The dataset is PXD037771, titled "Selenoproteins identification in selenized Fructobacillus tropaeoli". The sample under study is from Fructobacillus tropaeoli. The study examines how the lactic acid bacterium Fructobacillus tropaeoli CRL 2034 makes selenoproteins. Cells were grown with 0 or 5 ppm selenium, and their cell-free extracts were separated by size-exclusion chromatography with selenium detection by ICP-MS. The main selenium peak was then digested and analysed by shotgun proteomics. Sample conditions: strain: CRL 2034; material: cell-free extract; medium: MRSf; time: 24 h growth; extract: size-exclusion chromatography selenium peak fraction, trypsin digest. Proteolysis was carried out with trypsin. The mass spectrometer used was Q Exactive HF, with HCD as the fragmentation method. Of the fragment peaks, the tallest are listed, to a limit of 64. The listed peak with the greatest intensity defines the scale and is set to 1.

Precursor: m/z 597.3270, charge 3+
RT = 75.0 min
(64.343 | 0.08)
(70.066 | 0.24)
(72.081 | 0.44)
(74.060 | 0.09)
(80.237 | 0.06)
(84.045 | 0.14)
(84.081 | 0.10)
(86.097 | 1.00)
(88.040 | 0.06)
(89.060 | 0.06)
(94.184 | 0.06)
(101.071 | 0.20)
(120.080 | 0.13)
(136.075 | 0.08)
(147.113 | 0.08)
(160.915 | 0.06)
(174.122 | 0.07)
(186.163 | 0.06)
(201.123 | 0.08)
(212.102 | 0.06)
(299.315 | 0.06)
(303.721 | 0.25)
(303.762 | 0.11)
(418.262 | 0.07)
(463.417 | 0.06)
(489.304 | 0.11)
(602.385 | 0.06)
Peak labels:
147.113 → y1
74.060 → y1^2+
418.262 → y4
489.304 → y5
602.385 → y6
201.123 → y4-NH3^2+
72.081 → immonium V
84.045 → immonium Q-NH3
84.081 → immonium K-NH3
86.097 → immonium L/I
88.040 → immonium D
101.071 → immonium Q
120.080 → immonium F
Top hit: VGQAFDLDLQTIASALK
How sure: probable, 90%
Explained intensity: 66% | Backbone bonds with an ion: 4 of 16 | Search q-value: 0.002 | Protein match: UDP-N-acetylmuramoyl-tripeptide--D-alanyl-D-alanine ligase (murF, A0ABN9YU68) | Position in protein: 280-296 | Protein's organism: Fructobacillus tropaeoli | Observed mass: 1788.959 Da | Order not shown by the fragments: V1-T11, S14-L16